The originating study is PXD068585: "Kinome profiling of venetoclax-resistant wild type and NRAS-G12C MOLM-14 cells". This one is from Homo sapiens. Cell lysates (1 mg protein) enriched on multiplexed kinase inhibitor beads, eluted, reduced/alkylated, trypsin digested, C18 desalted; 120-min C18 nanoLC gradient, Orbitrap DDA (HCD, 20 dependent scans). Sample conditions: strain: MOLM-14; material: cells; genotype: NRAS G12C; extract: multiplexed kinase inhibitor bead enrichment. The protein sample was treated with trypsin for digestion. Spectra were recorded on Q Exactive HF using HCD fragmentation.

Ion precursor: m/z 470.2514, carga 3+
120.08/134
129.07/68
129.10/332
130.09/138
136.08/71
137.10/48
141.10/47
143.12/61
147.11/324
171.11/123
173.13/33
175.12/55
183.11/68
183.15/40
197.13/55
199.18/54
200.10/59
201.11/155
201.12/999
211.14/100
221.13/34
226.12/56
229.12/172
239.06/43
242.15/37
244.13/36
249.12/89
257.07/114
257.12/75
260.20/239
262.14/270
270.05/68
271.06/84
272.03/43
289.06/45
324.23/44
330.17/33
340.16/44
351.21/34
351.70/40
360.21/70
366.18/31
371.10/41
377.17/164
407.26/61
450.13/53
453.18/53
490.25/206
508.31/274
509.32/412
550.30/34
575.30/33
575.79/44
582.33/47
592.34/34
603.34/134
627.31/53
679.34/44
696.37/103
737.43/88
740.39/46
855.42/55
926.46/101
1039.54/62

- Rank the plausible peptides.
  {"LGAQLADLHLDN(deam)K": "99%"}

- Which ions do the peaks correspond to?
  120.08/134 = ?
129.07/68 = ?
129.10/332 = y1-H2O
130.09/138 = y1-NH3
136.08/71 = ?
137.10/48 = ?
141.10/47 = ?
143.12/61 = a2
147.11/324 = y1
171.11/123 = b2
173.13/33 = ?
175.12/55 = ?
183.11/68 = ?
183.15/40 = ?
197.13/55 = ?
199.18/54 = ?
200.10/59 = ?
201.11/155 = ?
201.12/999 = ?
211.14/100 = ?
221.13/34 = ?
226.12/56 = ?
229.12/172 = ?
239.06/43 = ?
242.15/37 = b3
244.13/36 = y2-H2O
249.12/89 = ?
257.07/114 = ?
257.12/75 = int. GAQ
260.20/239 = ?
262.14/270 = y2
270.05/68 = ?
271.06/84 = ?
272.03/43 = ?
289.06/45 = ?
324.23/44 = ?
330.17/33 = ?
340.16/44 = ?
351.21/34 = ?
351.70/40 = ?
360.21/70 = ?
366.18/31 = int. DLH
371.10/41 = ?
377.17/164 = y3
407.26/61 = ?
450.13/53 = ?
453.18/53 = ?
490.25/206 = y4
508.31/274 = ?
509.32/412 = ?
550.30/34 = ?
575.30/33 = y10-H2O^2
575.79/44 = y10-NH3^2
582.33/47 = ?
592.34/34 = ?
603.34/134 = ?
627.31/53 = y5
679.34/44 = ?
696.37/103 = ?
737.43/88 = ?
740.39/46 = y6
855.42/55 = y7
926.46/101 = y8
1039.54/62 = y9

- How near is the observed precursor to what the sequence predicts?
  Using the theoretical m/z of 470.2525, one obtains an error of -2.4 ppm.